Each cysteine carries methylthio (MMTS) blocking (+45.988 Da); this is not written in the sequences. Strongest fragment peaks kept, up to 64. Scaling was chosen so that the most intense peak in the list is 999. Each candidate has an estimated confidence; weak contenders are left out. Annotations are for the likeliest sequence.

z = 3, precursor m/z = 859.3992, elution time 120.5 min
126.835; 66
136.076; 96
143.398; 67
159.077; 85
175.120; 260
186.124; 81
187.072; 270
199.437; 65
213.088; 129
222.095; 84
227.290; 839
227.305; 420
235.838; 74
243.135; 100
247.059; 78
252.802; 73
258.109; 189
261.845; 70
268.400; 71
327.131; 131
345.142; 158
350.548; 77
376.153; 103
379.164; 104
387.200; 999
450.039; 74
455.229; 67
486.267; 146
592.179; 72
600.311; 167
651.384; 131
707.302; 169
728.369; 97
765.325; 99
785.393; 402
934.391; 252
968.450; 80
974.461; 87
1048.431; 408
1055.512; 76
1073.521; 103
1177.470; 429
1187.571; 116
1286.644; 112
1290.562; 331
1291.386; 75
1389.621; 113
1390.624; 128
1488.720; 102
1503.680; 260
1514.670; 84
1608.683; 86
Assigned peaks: y1 = 175.120; y3 = 387.200; y4 = 486.267; y5 = 600.311; y6 = 728.369; y7 = 785.393; y8 = 934.391; y9 = 1048.431; y10 = 1177.470; y11 = 1290.562; y12 = 1389.621; y13 = 1503.680; b2 = 187.072; b3 = 258.109; b4 = 345.142; b7 = 707.302; b10 = 974.461; b11 = 1073.521; b12 = 1187.571; b13 = 1286.644; b4-H2O = 327.131; b11-H2O = 1055.512; a2 = 159.077; int(PD) = 213.088; int(LE) = 243.135; int(SYQ) = 379.164; immonium Y = 136.076; y12 13C = 1390.624
Best candidate: DAASYQAGPLVNVLENCGQNVPDR, 99%
Modifications: only the fixed ones | Molecular formula: C107H170N32O38S2 | Explained intensity: 66%

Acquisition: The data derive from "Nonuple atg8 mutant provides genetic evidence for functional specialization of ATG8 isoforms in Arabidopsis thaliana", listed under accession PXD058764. This sample is of Arabidopsis thaliana origin. Sample conditions: strain: Col-0; material: seedlings, 7-day-old; extract: streptavidin pull-down of biotinylated proteins, on-bead trypsin digest. The proteins had been digested by trypsin. Fragmentation: HCD; instrument: Orbitrap Exploris 480.